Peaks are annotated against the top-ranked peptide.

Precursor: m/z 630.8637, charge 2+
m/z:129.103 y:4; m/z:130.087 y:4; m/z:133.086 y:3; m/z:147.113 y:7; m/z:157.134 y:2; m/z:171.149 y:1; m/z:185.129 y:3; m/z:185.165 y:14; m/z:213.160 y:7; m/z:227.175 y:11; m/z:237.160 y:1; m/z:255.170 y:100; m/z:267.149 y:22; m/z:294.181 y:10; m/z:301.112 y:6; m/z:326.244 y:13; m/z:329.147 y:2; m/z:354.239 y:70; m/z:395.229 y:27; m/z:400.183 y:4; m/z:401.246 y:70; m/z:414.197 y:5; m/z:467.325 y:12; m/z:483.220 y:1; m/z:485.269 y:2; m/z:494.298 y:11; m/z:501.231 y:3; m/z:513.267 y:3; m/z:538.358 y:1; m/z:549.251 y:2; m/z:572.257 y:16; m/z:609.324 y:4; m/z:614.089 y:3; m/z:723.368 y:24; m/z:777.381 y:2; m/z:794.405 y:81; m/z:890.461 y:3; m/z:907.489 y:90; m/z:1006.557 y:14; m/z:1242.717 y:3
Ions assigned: 147.113 = y1 | 294.181 = y2 | 395.229 = y3 | 494.298 = y4 | 609.324 = y5 | 723.368 = y6 | 794.405 = y7 | 907.489 = y8 | 1006.557 = y9 | 255.170 = b2 | 354.239 = b3 | 467.325 = b4 | 538.358 = b5 | 129.103 = y1-H2O | 130.087 = y1-NH3 | 777.381 = y7-NH3 | 890.461 = y8-NH3 | 237.160 = b2-H2O | 227.175 = a2 | 326.244 = a3 | 157.134 = internal IA-CO | 185.129 = internal IA | 185.165 = internal LV-CO | 213.160 = internal LV | 301.112 = internal AND | 329.147 = internal NDV | 400.183 = internal ANDV | 414.197 = internal IAND
Possible identities: {"(+27.99)-LLVIANDVTFK": 0.85, "something else": 0.15}
Elemental formula: C59H97N13O17
Error: +0.2 ppm
Backbone bonds with an ion: 9 of 10

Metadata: organism=Arabidopsis thaliana. Experimental condition: strain: Col-0; material: root; treatment: biotin 150 µM, 1 h; extract: streptavidin pull-down of biotinylated proteins. The enzyme used for digestion was trypsin. Measurements were performed with Q Exactive HF as the instrument. The software merged each recognised isotope cluster into one peak at charge 1.